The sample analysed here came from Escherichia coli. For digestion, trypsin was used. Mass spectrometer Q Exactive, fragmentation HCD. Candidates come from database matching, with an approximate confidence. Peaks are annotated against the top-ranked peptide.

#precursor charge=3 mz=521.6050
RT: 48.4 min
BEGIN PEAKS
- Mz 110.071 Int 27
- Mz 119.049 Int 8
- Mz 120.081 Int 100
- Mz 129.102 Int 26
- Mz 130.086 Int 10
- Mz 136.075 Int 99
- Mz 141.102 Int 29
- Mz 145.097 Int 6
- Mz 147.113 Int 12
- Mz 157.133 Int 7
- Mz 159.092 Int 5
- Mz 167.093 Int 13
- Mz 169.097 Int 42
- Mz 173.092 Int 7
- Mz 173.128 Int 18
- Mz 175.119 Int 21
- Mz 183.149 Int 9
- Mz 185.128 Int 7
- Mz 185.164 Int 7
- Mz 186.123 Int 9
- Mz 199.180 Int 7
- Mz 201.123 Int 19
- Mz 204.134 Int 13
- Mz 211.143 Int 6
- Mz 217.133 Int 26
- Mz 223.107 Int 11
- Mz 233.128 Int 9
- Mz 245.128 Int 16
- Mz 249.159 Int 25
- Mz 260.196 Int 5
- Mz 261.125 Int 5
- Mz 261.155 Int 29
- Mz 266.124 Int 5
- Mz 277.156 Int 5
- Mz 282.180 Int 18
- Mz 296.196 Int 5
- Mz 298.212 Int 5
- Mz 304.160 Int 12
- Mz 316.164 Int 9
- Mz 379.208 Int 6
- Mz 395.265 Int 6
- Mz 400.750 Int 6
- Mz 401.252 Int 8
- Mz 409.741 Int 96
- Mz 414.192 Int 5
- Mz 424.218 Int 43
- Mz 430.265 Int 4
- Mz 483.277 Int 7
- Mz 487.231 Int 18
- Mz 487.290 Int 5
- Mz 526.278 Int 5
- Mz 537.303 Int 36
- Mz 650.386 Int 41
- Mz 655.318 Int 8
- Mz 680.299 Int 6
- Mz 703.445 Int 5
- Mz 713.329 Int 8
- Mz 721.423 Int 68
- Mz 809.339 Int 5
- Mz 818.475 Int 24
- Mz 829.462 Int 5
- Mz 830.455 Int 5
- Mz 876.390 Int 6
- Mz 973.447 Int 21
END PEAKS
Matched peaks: 110.071 H immonium; 136.075 Y immonium; 249.159 a2; 277.156 b2; 487.231 y7^2; 713.329 y5; 876.390 y6; 973.447 y7
Ranked matches:
1. YLSLLPYTDRH[Carbamidomethyl]Q (speculative, 30%)
2. YLSLLPYTD[Carbamidomethyl]RHQ (speculative, 10%)
The peaks do not settle the modification site.